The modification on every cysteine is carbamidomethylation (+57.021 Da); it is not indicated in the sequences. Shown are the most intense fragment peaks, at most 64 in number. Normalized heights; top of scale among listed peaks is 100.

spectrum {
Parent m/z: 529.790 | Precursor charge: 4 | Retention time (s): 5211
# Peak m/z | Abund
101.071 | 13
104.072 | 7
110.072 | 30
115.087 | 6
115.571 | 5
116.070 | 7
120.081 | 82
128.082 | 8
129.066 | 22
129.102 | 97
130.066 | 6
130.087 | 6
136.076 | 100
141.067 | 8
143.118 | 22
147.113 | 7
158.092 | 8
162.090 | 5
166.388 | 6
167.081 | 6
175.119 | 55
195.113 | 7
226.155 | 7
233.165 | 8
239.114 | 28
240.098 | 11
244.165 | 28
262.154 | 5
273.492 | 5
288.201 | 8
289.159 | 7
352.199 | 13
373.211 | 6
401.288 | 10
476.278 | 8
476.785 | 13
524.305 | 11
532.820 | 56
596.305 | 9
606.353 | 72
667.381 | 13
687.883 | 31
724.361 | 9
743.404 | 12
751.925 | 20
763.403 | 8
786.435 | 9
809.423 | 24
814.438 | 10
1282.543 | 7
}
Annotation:
y1 +R	175.12
y2 +L	288.20
y3 +L	401.29
y5 +HE	667.38
y7²⁺ +QR	476.28
y8²⁺ +L	532.82
y9²⁺ +F	606.35
y10²⁺ +Y	687.88
y11²⁺ +Q	751.93
y12²⁺ +D	809.42
y1-NH3	158.09
y8-NH3²⁺	524.31
y11-NH3²⁺	743.40
b2-H2O	239.11
b2-NH3	240.10
b3-H2O	352.20
b5-NH3	596.31
b6-NH3	724.36
a1	101.07
H immonium	110.07
F immonium	120.08
Y immonium	136.08
Sequences that fit:
- QQLKDQYFLQRHELLR at M+1, probability 0.90
Chemical formula: C95H151N29O26
Protein: Serine/threonine-protein kinase 10 (STK10, O94804)
Protein's organism: Homo sapiens
Observed mass: 2115.131 Da (M+1 peak)
Stretches of unproven order: Q1-K4, Q10-R11, H12-E13

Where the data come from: The sample under study is from Homo sapiens. Recorded for this sample: material: peripheral blood mononuclear cells; treatment: untreated control; extract: cytoplasmic proteins; method: LC-MS/MS, Q Exactive. Proteins were cut into peptides with trypsin. MS2 fragmentation method: HCD.